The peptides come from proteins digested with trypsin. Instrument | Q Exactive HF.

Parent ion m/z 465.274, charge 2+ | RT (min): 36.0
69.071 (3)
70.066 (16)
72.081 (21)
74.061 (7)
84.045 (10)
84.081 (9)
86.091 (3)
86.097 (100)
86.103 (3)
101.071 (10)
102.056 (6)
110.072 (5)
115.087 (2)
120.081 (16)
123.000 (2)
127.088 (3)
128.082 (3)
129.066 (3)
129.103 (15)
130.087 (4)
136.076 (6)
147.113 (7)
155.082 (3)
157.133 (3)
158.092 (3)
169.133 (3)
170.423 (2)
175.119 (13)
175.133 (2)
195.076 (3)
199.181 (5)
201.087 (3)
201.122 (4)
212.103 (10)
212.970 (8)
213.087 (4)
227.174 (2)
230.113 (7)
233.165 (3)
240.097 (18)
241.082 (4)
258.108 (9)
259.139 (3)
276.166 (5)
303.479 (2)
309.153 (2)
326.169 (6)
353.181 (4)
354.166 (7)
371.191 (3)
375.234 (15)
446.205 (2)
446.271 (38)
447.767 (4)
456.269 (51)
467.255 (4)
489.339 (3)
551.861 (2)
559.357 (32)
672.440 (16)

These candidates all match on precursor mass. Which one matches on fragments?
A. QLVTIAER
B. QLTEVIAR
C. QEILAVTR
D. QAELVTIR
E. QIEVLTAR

QEILAVTR, choice C.

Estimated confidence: almost certain, 99%
Matched peaks: 72.08 imm. V | 74.06 imm. T | 84.05 imm. E-H2O | 86.10 imm. L/I | 101.07 a1 | 102.06 imm. E | 158.09 y1-NH3 | 175.12 y1 | 199.18 internal IL-CO | 201.12 internal VT | 227.17 internal IL | 230.11 a2 | 240.10 b2-H2O | 241.08 b2-NH3 | 258.11 b2 | 259.14 y2-NH3 | 276.17 y2 | 353.18 b3-H2O | 354.17 b3-NH3 | 371.19 b3 | 375.23 y3 | 446.27 y4 | 456.27 p-H2O 2+ | 559.36 y5 | 672.44 y6